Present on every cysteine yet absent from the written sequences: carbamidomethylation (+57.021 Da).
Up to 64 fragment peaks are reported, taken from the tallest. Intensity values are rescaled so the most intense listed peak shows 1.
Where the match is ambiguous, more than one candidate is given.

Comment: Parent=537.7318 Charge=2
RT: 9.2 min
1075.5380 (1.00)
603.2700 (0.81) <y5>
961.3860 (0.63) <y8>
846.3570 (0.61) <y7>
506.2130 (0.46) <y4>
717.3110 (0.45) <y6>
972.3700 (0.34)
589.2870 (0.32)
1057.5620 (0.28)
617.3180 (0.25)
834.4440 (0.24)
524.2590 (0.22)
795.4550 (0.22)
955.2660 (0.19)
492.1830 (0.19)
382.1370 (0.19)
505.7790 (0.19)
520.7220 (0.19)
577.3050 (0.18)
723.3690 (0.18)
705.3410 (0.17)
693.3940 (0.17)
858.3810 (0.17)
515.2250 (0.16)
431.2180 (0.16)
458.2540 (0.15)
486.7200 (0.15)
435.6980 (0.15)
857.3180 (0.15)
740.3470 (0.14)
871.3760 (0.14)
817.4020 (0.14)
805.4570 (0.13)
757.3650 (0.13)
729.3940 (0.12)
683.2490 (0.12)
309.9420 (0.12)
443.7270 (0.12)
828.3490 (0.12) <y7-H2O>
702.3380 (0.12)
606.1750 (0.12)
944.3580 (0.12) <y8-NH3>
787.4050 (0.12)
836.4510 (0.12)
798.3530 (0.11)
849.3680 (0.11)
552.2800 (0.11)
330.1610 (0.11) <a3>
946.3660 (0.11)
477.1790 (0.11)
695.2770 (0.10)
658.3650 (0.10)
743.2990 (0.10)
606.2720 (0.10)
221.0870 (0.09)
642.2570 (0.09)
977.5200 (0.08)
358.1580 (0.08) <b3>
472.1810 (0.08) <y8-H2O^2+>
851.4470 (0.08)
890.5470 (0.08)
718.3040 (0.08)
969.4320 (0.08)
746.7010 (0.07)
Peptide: LDENPDTDR (prob. 99%)
Molecular formula: C42H67N13O20
Precursor mass error: -12.5 ppm
Bonds covered: 5 of 8
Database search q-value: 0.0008
Protein match: Palmitoyl-protein thioesterase 1 (PDIGIT_LOCUS4275, A0A9W4XSK2)
Protein positions: 60-68
Species: Periconia digitata
Measured neutral mass: 1073.449 Da
Residues whose order the peaks leave open: D6-R9

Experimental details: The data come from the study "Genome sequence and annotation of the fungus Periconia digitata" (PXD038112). The sample derives from Periconia digitata. Sample details: strain: Y3 (CNCM I-4278); material: mycelium. Digestion of the proteins employed trypsin. The instrument in this experiment was timsTOF Pro.